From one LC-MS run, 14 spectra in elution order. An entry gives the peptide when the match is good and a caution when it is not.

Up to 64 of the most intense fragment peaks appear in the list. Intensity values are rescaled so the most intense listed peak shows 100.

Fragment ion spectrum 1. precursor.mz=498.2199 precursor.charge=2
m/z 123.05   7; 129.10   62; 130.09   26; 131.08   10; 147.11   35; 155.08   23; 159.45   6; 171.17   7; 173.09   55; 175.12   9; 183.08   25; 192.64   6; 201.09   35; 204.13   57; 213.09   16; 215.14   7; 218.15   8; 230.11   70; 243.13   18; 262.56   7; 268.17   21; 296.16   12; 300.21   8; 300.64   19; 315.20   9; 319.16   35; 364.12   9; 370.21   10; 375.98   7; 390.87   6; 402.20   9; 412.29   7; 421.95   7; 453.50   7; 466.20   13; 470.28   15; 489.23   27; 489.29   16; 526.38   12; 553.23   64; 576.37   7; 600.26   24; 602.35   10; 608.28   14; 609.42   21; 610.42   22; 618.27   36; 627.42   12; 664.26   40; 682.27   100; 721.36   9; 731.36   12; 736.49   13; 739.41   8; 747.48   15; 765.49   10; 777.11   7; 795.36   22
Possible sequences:
1. EAIESM(ox)N(deam)GK | almost certain
Precursor error: -2.5 ppm | Share of listed intensity explained: 59% | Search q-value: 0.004
Fragment assignments:
129.10 → y1-H2O
130.09 → y1-NH3
147.11 → y1
173.09 → a2
183.08 → b2-H2O
201.09 → b2
204.13 → y2
215.14 → IE-CO internal
243.13 → IE internal
296.16 → b3-H2O
319.16 → y3
364.12 → ESM(ox) internal
402.20 → y4-CH4SO
466.20 → y4
489.23 → y5-CH4SO
553.23 → y5
618.27 → y6-CH4SO
664.26 → y6-H2O
682.27 → y6
731.36 → y7-CH4SO
795.36 → y7

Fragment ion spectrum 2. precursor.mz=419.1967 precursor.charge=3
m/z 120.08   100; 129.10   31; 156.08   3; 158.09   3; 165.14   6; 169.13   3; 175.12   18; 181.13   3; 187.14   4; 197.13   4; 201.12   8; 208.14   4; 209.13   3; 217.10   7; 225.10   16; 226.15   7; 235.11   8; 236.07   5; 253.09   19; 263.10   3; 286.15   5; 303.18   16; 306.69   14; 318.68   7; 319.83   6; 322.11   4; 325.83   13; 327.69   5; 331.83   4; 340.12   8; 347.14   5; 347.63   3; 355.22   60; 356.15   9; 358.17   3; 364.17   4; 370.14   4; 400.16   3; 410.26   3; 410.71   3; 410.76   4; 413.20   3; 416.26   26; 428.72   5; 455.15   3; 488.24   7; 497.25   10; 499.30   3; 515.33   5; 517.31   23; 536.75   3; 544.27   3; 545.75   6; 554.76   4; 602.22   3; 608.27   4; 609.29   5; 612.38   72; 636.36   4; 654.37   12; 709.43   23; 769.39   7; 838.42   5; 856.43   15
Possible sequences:
1. FDHSDHTLQR | almost certain
Precursor error: -4.7 ppm | Share of listed intensity explained: 52% | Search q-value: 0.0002
Fragment assignments:
120.08 → immonium F
158.09 → y1-NH3
175.12 → y1
225.10 → HS internal
235.11 → a2
253.09 → DH internal
263.10 → b2
286.15 → y2-NH3
303.18 → y2
318.68 → y5-H2O²⁺
322.11 → DHS-H2O internal
327.69 → y5²⁺
331.83 → y8³⁺
340.12 → DHS internal
370.14 → b6²⁺
400.16 → b3
413.20 → precursor-H2O³⁺
416.26 → y3
428.72 → y7²⁺
455.15 → DHSD internal
488.24 → y8-H2O²⁺
497.25 → y8²⁺
499.30 → y4-H2O
517.31 → y4
545.75 → y9-H2O²⁺
554.76 → y9²⁺
602.22 → b5
636.36 → y5-H2O
654.37 → y5
769.39 → y6
838.42 → y7-H2O
856.43 → y7

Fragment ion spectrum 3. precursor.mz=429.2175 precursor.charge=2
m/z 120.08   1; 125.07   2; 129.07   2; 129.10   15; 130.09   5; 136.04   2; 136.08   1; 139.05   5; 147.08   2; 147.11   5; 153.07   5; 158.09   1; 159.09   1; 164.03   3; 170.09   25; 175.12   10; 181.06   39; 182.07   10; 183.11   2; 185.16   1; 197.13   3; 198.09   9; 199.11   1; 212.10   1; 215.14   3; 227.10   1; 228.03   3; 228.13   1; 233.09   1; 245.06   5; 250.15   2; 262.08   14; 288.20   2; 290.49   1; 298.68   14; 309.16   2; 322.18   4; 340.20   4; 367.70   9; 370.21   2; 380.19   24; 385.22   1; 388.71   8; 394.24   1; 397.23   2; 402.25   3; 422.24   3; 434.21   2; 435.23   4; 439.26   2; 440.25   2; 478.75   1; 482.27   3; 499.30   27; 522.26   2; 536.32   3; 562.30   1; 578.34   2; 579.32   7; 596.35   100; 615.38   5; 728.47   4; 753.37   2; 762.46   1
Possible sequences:
1. NM(ox)PPNIR | almost certain
Precursor error: -2.4 ppm | Share of listed intensity explained: 48% | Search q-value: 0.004
Fragment assignments:
158.09 → y1-NH3
175.12 → y1
198.09 → b2-CH4SO
212.10 → PN internal
228.13 → NI internal
245.06 → b2-NH3
250.15 → y4²⁺
262.08 → b2
288.20 → y2
298.68 → y5²⁺
309.16 → PPN internal
385.22 → y3-NH3
402.25 → y3
422.24 → PPNI internal
482.27 → y4-NH3
499.30 → y4
579.32 → y5-NH3
596.35 → y5

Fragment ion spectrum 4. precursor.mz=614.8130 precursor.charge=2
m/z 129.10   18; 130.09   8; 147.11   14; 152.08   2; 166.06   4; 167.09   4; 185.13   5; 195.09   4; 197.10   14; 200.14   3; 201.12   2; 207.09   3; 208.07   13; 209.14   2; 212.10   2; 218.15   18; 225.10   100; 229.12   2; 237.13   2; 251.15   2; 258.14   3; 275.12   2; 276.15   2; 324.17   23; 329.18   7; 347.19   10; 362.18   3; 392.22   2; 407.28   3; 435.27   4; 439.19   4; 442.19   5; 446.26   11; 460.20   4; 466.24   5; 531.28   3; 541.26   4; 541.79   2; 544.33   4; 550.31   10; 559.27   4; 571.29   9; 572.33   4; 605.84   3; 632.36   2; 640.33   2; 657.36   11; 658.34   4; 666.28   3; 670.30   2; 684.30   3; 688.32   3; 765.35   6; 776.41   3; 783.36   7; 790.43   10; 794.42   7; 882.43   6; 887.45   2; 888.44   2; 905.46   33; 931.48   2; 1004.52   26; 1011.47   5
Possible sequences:
1. SHVN(deam)GTSVVEAK | almost certain
Precursor error: +1.6 ppm | Share of listed intensity explained: 72% | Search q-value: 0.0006
Fragment assignments:
129.10 → y1-H2O
130.09 → y1-NH3
147.11 → y1
197.10 → a2
200.14 → y2-H2O
201.12 → y2-NH3
207.09 → b2-H2O
209.14 → HV-CO internal
218.15 → y2
225.10 → b2
229.12 → VE internal
237.13 → HV internal
324.17 → b3
329.18 → y3-H2O
347.19 → y3
439.19 → b4
446.26 → y4
571.29 → y11²⁺
632.36 → y6
666.28 → b7-H2O
684.30 → b7
765.35 → b8-H2O
783.36 → b8
790.43 → y8
882.43 → b9
887.45 → y9-H2O
888.44 → y9-NH3
905.46 → y9
1004.52 → y10
1011.47 → b10

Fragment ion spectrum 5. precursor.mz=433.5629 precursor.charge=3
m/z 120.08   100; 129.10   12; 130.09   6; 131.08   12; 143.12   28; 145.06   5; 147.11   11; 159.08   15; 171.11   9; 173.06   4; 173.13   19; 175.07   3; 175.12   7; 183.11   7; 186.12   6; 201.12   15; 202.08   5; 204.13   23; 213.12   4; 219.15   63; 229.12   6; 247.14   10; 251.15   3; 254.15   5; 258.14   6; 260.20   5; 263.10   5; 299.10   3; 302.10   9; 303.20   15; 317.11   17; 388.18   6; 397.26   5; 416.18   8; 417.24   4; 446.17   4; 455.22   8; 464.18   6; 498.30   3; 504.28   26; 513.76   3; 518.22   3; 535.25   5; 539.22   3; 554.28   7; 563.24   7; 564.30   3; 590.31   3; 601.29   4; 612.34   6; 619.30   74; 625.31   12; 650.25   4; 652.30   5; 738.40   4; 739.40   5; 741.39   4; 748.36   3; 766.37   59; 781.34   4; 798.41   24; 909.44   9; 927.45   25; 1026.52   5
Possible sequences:
1. LSAVEGENTHLK as its M+1 isotope | almost certain
Share of listed intensity explained: 23% | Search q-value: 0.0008
Fragment assignments:
129.10 → y1-H2O
130.09 → y1-NH3
147.11 → y1
173.13 → a2
183.11 → b2-H2O
201.12 → b2
254.15 → b3-H2O
258.14 → SAV internal
260.20 → y2
397.26 → y3
455.22 → y8-H2O²⁺
498.30 → y4
513.76 → y9²⁺
612.34 → y5
741.39 → y6
798.41 → y7
909.44 → y8-H2O
927.45 → y8
1026.52 → y9

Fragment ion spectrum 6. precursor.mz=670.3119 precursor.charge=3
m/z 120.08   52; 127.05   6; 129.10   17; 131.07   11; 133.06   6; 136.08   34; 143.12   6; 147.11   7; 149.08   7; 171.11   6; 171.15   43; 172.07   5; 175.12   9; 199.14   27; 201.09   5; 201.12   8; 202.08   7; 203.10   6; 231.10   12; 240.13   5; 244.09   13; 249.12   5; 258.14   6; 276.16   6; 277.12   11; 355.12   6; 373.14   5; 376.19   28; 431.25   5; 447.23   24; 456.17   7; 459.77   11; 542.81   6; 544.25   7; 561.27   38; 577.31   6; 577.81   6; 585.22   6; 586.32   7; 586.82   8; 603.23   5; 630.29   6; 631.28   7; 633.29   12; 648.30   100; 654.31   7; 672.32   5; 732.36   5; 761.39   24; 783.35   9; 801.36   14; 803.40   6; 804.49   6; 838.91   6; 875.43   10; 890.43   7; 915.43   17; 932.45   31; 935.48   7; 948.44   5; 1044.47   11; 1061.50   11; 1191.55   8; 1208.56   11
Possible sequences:
1. VVTEN(deam)GAEFEGNLSNAGGSR | highly likely
Precursor error: +0.2 ppm | Share of listed intensity explained: 71% | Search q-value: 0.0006
Fragment assignments:
120.08 → immonium F
171.15 → a2
172.07 → GN internal
175.12 → y1
199.14 → b2
201.09 → AE internal
201.12 → VT internal
202.08 → SN internal
203.10 → TE-CO internal
231.10 → TE internal
244.09 → N(deam)GA internal
249.12 → EF-CO internal
277.12 → EF internal
373.14 → EN(deam)GA internal
376.19 → y4
447.23 → y5
544.25 → y6-NH3
561.27 → y6
630.29 → y7-H2O
631.28 → y7-NH3
648.30 → y7
654.31 → b7-H2O
672.32 → b7
761.39 → y8
783.35 → b8-H2O
801.36 → b8
875.43 → y9
915.43 → y10-NH3
932.45 → y10
948.44 → b9
1044.47 → y11-NH3
1061.50 → y11
1191.55 → y12-NH3
1208.56 → y12

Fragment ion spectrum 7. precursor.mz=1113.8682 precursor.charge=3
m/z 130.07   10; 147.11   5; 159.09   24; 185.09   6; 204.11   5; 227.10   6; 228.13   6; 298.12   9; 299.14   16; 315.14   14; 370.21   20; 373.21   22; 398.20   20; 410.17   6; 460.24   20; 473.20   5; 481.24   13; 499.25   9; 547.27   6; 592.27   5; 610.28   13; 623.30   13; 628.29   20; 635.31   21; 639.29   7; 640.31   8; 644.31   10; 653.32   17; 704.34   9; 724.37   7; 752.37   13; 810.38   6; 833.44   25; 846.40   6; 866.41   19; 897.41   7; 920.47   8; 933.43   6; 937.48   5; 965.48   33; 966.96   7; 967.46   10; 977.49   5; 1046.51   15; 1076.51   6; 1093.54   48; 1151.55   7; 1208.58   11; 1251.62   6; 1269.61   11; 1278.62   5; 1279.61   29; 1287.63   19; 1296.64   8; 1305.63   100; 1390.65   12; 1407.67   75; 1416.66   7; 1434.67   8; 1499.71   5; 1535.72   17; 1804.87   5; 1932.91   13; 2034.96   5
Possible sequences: no confident match

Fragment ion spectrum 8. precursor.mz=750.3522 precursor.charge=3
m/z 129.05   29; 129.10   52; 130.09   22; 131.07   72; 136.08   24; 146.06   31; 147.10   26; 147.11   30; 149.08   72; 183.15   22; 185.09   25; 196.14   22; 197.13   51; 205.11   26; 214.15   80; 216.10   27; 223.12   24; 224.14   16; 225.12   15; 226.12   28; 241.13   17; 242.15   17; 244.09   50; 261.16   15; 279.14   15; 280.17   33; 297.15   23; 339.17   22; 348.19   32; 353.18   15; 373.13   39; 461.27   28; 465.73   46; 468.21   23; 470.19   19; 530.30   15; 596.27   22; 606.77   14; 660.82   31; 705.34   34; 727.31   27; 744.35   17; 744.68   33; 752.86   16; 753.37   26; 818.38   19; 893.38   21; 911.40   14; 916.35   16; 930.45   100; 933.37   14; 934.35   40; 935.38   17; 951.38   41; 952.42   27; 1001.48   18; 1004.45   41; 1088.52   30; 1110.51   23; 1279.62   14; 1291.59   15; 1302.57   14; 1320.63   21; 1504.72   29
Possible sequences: not identified

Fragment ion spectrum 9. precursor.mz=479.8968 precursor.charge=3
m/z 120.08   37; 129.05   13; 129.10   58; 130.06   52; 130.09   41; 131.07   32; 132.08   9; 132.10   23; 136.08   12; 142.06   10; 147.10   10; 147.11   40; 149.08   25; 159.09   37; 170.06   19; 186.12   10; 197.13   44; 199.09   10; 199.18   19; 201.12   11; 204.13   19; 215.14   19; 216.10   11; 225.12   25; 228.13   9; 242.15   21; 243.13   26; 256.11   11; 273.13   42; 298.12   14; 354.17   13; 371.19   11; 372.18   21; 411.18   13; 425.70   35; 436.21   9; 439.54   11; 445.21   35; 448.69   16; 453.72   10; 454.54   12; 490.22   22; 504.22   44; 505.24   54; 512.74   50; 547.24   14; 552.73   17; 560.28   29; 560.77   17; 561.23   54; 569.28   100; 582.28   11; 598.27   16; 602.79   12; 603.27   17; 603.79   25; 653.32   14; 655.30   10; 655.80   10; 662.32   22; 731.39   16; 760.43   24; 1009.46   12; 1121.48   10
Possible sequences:
1. NWIGNVGVENIGK + a calcium ion in place of two protons (+37.947 Da) (site open) | highly likely
Fragment assignments:
129.10 → y1-H2O
130.09 → y1-NH3
147.11 → y1
159.09 → immonium W
186.12 → y2-H2O
204.13 → y2
273.13 → a2
512.74 → y10²⁺
560.28 → y11-H2O²⁺
560.77 → y11-NH3²⁺
569.28 → y11²⁺
653.32 → y12-H2O²⁺
662.32 → y12²⁺
1121.48 → b10

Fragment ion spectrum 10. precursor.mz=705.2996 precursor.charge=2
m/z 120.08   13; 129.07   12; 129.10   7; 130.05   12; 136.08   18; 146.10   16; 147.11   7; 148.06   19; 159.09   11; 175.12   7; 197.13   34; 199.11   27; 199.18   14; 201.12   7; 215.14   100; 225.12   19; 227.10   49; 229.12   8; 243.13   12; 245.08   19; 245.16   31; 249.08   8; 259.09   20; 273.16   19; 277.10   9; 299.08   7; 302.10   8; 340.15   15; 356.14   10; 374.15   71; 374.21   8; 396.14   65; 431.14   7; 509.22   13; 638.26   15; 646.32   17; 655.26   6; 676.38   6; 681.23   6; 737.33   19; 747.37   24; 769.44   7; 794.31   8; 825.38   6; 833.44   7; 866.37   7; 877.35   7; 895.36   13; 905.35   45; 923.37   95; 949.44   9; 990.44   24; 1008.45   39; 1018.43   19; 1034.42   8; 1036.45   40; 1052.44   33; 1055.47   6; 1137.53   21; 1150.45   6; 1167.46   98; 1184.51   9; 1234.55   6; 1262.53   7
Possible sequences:
1. EIDEGEVEIPEE with a sodium ion in place of a proton (+21.982 Da) (unlocalised) | highly likely
Fragment assignments:
130.05 → y1-H2O
148.06 → y1
199.11 → PE-CO internal
201.12 → ID-CO internal
215.14 → a2
225.12 → b2-H2O
227.10 → PE internal
229.12 → ID internal
243.13 → b2
245.08 → DE internal
259.09 → y2-H2O
277.10 → y2
302.10 → DEG internal
340.15 → b3-H2O
356.14 → y3-H2O
374.15 → y3
431.14 → DEGE internal
638.26 → y5
655.26 → b6-H2O
737.33 → y6
866.37 → y7
905.35 → b8-H2O
1008.45 → a9
1018.43 → b9-H2O
1034.42 → y9-H2O
1036.45 → b9
1052.44 → y9
1167.46 → y10
1234.55 → a11
1262.53 → b11

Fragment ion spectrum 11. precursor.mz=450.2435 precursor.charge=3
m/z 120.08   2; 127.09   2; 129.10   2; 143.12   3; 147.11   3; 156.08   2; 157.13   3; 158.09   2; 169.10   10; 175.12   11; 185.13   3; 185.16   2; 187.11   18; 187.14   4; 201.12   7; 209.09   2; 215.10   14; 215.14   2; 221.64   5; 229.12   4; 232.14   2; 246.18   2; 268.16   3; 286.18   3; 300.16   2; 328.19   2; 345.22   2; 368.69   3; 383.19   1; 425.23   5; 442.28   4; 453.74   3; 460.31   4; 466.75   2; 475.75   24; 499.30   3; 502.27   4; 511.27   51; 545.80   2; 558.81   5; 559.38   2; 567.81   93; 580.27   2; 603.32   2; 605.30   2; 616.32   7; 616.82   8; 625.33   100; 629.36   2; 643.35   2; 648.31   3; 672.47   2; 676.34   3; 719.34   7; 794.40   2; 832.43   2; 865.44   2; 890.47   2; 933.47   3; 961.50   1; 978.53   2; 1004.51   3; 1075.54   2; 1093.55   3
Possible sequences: unidentified

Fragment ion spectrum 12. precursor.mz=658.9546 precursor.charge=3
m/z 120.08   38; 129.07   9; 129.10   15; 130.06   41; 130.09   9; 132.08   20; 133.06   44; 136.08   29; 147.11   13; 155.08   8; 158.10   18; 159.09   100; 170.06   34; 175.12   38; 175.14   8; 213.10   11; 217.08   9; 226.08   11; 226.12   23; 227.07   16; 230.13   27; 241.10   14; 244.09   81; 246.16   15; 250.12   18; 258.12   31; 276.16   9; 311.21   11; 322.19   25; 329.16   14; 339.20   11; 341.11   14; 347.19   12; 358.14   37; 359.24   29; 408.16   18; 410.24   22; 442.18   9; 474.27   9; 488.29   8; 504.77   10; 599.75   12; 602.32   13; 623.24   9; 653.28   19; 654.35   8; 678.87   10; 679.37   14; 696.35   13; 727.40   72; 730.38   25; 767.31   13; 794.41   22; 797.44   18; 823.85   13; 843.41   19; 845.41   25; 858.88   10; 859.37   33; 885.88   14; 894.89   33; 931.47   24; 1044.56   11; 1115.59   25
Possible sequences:
1. WAALGYDISDDQQDIAR plus a calcium ion in place of two protons (+37.947 Da), site not determined | highly likely
Fragment assignments:
136.08 → immonium Y
159.09 → immonium W
175.12 → y1
230.13 → a2
246.16 → y2
258.12 → b2
329.16 → b3
359.24 → y3
474.27 → y4
602.32 → y5
653.28 → precursor-NH3³⁺
730.38 → y6
767.31 → y13²⁺
823.85 → y14²⁺
845.41 → y7
859.37 → y15²⁺
885.88 → y16-H2O²⁺
894.89 → y16²⁺

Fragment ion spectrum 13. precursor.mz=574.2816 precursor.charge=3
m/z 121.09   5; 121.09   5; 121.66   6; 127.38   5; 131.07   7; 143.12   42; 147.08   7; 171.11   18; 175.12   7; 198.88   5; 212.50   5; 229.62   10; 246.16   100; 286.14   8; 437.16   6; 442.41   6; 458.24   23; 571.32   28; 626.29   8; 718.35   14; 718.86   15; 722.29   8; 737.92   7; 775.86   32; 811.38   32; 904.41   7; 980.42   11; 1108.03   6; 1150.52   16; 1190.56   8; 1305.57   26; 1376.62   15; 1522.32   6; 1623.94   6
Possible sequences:
1. VADALDDLSLDIPDAR with a sodium ion in place of a proton (+21.982 Da); the site is not settled | highly likely
Fragment assignments:
143.12 → a2
171.11 → b2
175.12 → y1
229.62 → y4²⁺
246.16 → y2
286.14 → b3
437.16 → DALD(na) internal
458.24 → y4
571.32 → y5
626.29 → y11²⁺
718.35 → y13²⁺
718.86 → y13²⁺ M+1
722.29 → b7
775.86 → y14²⁺
811.38 → y15²⁺
904.41 → b9-H2O
1150.52 → b11

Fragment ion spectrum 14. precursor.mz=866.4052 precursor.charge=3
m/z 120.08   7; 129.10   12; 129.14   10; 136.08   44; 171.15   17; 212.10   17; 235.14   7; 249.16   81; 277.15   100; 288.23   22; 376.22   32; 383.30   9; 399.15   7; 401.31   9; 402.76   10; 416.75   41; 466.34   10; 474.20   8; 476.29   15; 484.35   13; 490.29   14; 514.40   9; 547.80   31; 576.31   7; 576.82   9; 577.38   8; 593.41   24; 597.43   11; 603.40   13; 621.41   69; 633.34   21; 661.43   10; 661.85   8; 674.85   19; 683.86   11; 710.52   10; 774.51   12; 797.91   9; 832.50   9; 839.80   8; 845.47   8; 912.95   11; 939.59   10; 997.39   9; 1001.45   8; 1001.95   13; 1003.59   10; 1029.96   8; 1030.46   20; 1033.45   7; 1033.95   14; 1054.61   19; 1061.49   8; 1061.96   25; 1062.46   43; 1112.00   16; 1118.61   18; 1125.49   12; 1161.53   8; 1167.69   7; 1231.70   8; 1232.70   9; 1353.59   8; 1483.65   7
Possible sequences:
1. LYVVGPEDELEDIKEEAM(ox)QDMK | about even
2. LYVVGPEDELEDIKEEAMQDM(ox)K | less likely
Fragment assignments under the best match:
129.10 → y1-H2O
136.08 → immonium Y
249.16 → a2
277.15 → b2
376.22 → b3
399.15 → GPED internal
997.39 → y8
1001.45 → y17-CH4SO²⁺
1001.95 → y17-CH4SO²⁺ M+1
1029.96 → y18-CH4SO²⁺
1033.45 → y17²⁺
1033.95 → y17²⁺ M+1
1061.49 → y9-CH4SO
1061.96 → y18²⁺
1062.46 → y18²⁺ M+1
1125.49 → y9
1353.59 → y11

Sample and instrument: Organism: Marchantia polymorpha. The protein sample was treated with trypsin for digestion. Instrument: Orbitrap Exploris 480 (fragmentation by HCD).